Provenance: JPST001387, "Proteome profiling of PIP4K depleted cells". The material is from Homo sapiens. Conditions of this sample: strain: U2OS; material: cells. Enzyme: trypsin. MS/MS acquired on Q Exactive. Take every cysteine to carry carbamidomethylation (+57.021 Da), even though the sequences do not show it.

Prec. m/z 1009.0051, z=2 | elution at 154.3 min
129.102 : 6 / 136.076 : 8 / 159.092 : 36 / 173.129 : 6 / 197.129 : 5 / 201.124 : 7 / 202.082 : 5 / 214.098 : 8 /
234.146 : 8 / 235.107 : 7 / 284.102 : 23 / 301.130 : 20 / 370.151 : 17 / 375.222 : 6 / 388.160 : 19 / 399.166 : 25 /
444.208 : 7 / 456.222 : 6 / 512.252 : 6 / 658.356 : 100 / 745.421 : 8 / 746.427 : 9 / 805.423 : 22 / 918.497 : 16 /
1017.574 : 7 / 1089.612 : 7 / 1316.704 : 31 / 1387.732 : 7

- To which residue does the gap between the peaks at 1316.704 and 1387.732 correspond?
  Between the peaks lies a gap of 71.028, matching alanine (A), for which the residue mass is 71.037.

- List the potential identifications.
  {"WNSLEAPDSVLFPWDLK": 0.99}

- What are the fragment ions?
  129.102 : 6 [y1-H2O] / 136.076 : 8 [?] / 159.092 : 36 [immonium W] / 173.129 : 6 [int. SL-CO] / 197.129 : 5 [?] / 201.124 : 7 [int. SL] / 202.082 : 5 [int. NS] / 214.098 : 8 [?] /
234.146 : 8 [?] / 235.107 : 7 [?] / 284.102 : 23 [b2-NH3] / 301.130 : 20 [b2] / 370.151 : 17 [b3-H2O] / 375.222 : 6 [y3] / 388.160 : 19 [b3] / 399.166 : 25 [int. PWD] /
444.208 : 7 [int. NSLE] / 456.222 : 6 [?] / 512.252 : 6 [int. PWDL] / 658.356 : 100 [y5] / 745.421 : 8 [?] / 746.427 : 9 [?] / 805.423 : 22 [y6] / 918.497 : 16 [y7] /
1017.574 : 7 [y8] / 1089.612 : 7 [?] / 1316.704 : 31 [y11] / 1387.732 : 7 [y12]

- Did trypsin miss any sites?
  Zero.

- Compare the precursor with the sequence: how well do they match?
  Calculated m/z: 1009.0069; error: -1.8 ppm.

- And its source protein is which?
  Iron-responsive element-binding protein 2 (IREB2, P48200), residues 698 to 714.